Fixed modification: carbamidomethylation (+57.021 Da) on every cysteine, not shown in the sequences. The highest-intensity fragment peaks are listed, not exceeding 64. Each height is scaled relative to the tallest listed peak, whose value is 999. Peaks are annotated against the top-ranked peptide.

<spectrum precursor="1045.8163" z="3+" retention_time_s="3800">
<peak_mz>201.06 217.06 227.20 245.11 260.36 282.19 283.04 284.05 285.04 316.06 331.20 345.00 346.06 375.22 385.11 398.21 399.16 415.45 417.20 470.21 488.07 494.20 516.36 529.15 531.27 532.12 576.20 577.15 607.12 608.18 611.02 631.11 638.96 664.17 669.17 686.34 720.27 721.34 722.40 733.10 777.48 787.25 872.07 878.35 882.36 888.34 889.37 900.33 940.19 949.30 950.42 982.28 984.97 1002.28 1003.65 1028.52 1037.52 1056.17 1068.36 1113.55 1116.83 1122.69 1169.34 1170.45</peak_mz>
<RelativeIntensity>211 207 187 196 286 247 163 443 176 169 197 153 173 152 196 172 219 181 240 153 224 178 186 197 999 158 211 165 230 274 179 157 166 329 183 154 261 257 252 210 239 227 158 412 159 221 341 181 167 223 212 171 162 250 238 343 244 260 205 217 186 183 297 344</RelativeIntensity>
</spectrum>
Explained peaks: y3 +AIK (331.20), y6 +SDM (664.17), y7 +I (777.48), y8 +T (878.35), y9 +A (949.30), y16++ (900.33), y21++ (1170.45), b9 (1056.17), b10 +I (1169.34)
Proposed sequence: YEDGDTDLM(+15.99)IPAIVTDEEYATISDMAIK, probability 90%
Elemental formula: C135H211N29O52S2; Calculated monoisotopic mass: 3134.4199 Da; Precursor mass error: +2.3 ppm; Matched intensity: 17%; Bond coverage: 9 of 27; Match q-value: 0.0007; Precursor neutral mass: 3134.427 Da; Residues whose order the peaks leave open: Y1-D7, L8-M9, P11-A12, I13-Y19, S23-M25, A26-K28

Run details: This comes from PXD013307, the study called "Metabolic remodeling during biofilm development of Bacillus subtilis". The specimen is from Bacillus subtilis subsp. subtilis NCIB 3610 = ATCC 6051 = DSM 10. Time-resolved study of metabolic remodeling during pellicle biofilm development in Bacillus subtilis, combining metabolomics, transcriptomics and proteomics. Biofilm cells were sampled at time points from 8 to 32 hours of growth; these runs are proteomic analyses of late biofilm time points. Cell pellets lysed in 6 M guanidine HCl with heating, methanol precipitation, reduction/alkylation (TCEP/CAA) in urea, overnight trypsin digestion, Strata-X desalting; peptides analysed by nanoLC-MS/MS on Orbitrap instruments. The sample: strain: NCIB 3610; material: pellicle biofilm cells; time: 32 h. Digest: trypsin. Ions fragmented via HCD. Fragment tolerance: 0.5 m/z.